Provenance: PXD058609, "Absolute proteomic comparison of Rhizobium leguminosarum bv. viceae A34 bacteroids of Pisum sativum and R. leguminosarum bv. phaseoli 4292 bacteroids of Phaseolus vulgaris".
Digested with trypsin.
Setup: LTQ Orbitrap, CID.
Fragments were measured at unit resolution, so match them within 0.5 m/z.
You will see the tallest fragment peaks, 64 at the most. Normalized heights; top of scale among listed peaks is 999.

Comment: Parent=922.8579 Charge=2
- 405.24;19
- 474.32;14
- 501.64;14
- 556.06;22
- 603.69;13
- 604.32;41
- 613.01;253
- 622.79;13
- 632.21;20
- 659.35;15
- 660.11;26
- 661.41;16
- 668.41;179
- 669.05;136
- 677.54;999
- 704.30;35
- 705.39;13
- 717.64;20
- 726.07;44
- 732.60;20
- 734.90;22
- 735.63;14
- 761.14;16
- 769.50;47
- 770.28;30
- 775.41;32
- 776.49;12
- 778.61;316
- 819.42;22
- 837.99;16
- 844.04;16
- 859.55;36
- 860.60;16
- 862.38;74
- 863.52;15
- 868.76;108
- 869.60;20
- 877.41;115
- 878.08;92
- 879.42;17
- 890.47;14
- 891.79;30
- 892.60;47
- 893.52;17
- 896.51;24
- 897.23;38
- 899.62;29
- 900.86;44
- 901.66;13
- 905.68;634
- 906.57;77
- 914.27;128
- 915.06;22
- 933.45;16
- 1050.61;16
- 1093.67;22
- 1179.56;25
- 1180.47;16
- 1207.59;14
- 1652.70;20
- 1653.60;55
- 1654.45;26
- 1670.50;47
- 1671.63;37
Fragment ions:
- y11++, 677.54
- y13++, 778.61
- y10++, 613.01
- y11-H2O++, 668.41
- b7-H2O, 877.41
- b7-NH3, 878.08
- y7-NH3, 862.38
- b14-NH3, 1653.60
- y13-H2O++, 769.50
- b14, 1670.50
- b14 isotope, 1671.63
- y5-NH3, 704.30
- y6-NH3, 775.41
- b14-NH3 isotope, 1654.45
- y9++, 556.06
- y12++, 734.90
- b14-H2O, 1652.70
- y3, 405.24
- y7-NH3 isotope, 863.52
- y5-NH3 isotope, 705.39
- y6-NH3 isotope, 776.49
Proposed sequence: C(cam)ESDENC(cam)ASAC(cam)RTER [near certain, 99%]
Formula: C66H109N25O31S3 | Cleavages seen: 7 of 14 | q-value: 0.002 | Source protein: Knottins-like domain-containing protein (PHAVU_003G282400g, V7CE29)